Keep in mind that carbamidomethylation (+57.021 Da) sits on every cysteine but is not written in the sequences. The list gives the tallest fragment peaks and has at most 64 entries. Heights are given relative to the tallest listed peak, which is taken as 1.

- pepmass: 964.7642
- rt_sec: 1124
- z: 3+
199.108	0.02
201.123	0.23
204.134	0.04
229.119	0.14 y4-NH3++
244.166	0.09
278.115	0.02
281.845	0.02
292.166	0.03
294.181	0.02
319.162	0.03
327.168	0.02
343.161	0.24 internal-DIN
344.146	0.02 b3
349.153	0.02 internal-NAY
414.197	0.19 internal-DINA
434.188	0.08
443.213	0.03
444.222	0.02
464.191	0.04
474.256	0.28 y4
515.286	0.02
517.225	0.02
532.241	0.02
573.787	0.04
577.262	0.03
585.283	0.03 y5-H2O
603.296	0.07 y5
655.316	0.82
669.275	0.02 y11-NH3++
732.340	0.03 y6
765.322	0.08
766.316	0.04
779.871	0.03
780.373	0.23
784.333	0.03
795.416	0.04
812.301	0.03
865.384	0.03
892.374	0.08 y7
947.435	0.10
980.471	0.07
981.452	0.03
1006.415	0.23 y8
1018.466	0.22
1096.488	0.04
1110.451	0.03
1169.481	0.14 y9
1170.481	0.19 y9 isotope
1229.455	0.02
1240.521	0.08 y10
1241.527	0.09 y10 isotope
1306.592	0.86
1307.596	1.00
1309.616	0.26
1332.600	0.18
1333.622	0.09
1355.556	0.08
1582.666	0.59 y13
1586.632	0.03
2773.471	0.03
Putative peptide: [Acetyl]-DSVEDHLAWSKDINAYNCEEPTEK (prob. 90%)
Mods: acetylation on the N-terminus; Molecular formula: C123H182N32O47S; Error: +5.2 ppm; Backbone bonds with an ion: 9 of 23; Protein: Peroxiredoxin-6 (PRDX6, P30041); Residues: 74-97; Order taken from the database: D1-V3, E4-K11, D12-N14, P21-K24

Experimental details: The sample originates from Homo sapiens. Sample conditions: run type: fraction series; strain: Hep3B; material: cells; health: hepatocellular carcinoma; method: Q Exactive, data-dependent LC-MS/MS; fraction: fraction 13. Fragmentation was done with HCD.